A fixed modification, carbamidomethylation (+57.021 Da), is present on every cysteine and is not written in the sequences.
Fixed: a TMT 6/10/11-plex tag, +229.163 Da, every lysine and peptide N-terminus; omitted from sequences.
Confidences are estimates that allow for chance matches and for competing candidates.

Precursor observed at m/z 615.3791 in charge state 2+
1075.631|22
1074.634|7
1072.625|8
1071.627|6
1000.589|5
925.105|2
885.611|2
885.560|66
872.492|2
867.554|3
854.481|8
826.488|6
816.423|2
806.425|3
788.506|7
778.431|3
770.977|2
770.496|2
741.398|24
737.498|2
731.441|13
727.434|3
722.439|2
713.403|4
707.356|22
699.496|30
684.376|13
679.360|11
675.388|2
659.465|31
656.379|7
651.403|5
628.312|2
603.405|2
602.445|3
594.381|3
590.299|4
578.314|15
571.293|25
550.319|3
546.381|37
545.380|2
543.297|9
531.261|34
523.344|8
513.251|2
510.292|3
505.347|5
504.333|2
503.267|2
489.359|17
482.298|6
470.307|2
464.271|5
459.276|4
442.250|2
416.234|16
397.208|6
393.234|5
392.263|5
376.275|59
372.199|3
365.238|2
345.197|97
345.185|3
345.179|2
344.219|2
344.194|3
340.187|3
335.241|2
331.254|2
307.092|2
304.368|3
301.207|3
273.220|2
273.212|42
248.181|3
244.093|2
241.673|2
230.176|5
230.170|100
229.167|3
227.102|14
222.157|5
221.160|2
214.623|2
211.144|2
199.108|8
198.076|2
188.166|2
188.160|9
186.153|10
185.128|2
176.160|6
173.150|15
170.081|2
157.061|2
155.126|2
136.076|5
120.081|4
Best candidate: DPELGLK [99%]
Modifications: only the fixed ones
Elemental formula: C50[13C]8H98N10[15N]2O16
Theoretical neutral mass: 1228.7433 Da
Precursor error: +0.3 ppm
Bonds covered: 6 of 6
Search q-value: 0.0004
Protein match: Elongation factor Tu, mitochondrial (TUFM, P49411)
Residues: 231-237
Observed mass: 1228.744 Da
Residues the ladder does not order: none
Peak annotations: intact tag (230.17), b1 (345.20), y6 (885.56), y1 (376.28), y3 (546.38), y4 (659.47), b3 (571.29), b5 (741.40), y2 (489.36), internal-PE (227.10), b4 (684.38), a3 (543.30), b6 (854.48), internal-PE-28 (199.11), y5 (788.51), a4 (656.38), internal-PELG (397.21), a6 (826.49), a5 (713.40), internal-PEL (340.19), y6-18 (867.55), internal-PELGL (510.29), b2 (442.25), y5-18 (770.50)

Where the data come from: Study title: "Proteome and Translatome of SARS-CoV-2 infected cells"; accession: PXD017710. The sample analysed here came from Homo sapiens. Sample conditions: run type: fraction series; material: cells; fraction: 3. For digestion, trypsin was used. Measured on Q Exactive HF (HCD).